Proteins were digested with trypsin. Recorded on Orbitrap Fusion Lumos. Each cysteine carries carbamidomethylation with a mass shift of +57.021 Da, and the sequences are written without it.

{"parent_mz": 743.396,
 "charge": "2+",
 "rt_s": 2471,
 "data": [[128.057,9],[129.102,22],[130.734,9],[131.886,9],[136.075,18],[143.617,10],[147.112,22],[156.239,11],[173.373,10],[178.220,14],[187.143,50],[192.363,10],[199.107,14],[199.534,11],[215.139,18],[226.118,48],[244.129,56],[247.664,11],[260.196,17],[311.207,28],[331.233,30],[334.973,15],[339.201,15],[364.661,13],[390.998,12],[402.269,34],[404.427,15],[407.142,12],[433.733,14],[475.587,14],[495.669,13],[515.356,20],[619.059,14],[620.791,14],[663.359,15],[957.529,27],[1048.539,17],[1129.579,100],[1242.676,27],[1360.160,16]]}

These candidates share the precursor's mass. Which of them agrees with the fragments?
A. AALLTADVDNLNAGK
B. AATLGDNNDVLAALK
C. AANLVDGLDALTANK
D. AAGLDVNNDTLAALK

Which one? B, AATLGDNNDVLAALK.

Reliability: 99%
Peaks accounted for:
- 129.102: y1-H2O+
- 147.112: y1+
- 187.143: internal TL-CO
- 215.139: internal TL
- 226.118: b3-H2O+
- 244.129: b3+
- 260.196: y2+
- 331.233: y3+
- 339.201: b4-H2O+
- 402.269: y4+
- 515.356: y5+
- 663.359: y13-H2O++
- 957.529: y9+
- 1129.579: y11+
- 1242.676: y12+